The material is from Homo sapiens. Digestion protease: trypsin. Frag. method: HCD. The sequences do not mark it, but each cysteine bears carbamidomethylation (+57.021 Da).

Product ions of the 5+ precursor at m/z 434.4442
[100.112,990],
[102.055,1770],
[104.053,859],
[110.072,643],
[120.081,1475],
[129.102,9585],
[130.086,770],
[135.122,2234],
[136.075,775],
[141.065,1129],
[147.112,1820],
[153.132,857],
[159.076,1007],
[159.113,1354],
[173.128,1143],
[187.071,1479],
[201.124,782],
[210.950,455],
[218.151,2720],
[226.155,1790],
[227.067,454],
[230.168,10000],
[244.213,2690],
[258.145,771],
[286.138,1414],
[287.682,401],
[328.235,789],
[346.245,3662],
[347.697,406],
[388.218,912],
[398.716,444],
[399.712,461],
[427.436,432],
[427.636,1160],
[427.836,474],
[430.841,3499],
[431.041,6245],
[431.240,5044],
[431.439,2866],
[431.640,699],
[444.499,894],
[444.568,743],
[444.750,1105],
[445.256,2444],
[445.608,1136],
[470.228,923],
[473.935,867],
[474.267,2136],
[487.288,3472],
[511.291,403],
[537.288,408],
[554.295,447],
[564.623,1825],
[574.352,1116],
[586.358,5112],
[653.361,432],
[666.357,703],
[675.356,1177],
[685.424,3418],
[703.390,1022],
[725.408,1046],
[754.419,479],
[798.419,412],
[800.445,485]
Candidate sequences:
  QEKTPKTPKGPSSVEDIKAK 90%
Formula: C94H162N26O32
Theoretical neutral mass: 2167.1848 Da
Cleavages seen: 8 of 19
From protein: Nucleophosmin (NPM1, P06748)
Position in protein: 231-250
Fragment annotation: {"immonium E": 102.055, "y1-H2O": 129.102, "y1-NH3": 130.086, "y1": 147.112, "y2-NH3": 201.124, "y2": 218.151, "y4²⁺": 230.168, "y5²⁺": 287.682, "y3-H2O": 328.235, "y3": 346.245, "b6-H2O²⁺": 347.697, "b7-NH3²⁺": 398.716, "p-H2O⁵⁺": 430.841, "p-NH3⁵⁺": 431.041, "p-NH3⁵⁺+i": 431.240, "p-NH3⁵⁺+2i": 431.439, "p-NH3⁵⁺+3i": 431.640, "y8²⁺": 445.256, "b4-NH3": 470.228, "b9-NH3²⁺": 511.291, "y10²⁺": 537.288, "internal PKGPSS": 554.295, "y5": 574.352, "b13-NH3²⁺": 675.356, "y6": 703.390}